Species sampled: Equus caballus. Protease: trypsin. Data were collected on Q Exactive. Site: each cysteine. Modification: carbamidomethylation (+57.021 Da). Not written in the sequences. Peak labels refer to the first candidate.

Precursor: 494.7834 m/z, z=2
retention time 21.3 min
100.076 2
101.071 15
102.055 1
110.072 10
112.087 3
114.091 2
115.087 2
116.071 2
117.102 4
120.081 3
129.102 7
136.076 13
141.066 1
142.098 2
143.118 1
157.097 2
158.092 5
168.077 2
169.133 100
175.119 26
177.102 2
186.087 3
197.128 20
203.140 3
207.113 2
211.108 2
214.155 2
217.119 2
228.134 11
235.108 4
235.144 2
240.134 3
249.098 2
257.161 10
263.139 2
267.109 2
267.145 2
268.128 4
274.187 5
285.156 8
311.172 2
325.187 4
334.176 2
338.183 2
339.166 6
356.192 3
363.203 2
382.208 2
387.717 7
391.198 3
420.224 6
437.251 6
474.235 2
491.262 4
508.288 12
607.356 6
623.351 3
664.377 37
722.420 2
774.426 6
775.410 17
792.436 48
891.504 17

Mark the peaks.
- y1, 175.119
- y2, 274.187
- y3, 437.251
- y4, 508.288
- y5, 607.356
- y6, 664.377
- y7, 792.436
- y8, 891.504
- b2, 197.128
- b3, 325.187
- b4, 382.208
- y1-17, 158.092
- y2-17, 257.161
- y3-17, 420.224
- y4-17, 491.262
- y7-17, 775.410
- a2, 169.133
- int(GV-28), 129.102
- int(GV), 157.097
- int(QG), 186.087
- int(AY-28), 207.113
- int(VQ), 228.134
- int(AY), 235.108
- int(YV-28), 235.144
- int(YV), 263.139
- int(VQG), 285.156
- int(VAY), 334.176
- int(QGVA), 356.192
- int(GVAY), 391.198
- Q immonium, 101.071
- R-17 immonium, 112.087
- Y immonium, 136.076

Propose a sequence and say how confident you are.
PVQGVAYVR
Certainty: 99%

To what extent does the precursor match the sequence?
Calculated m/z 494.7824 implies an error of +2.1 ppm.

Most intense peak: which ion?
At m/z 169.133: a2, corresponding to the first 2 residues (PV), charge 1+, minus CO.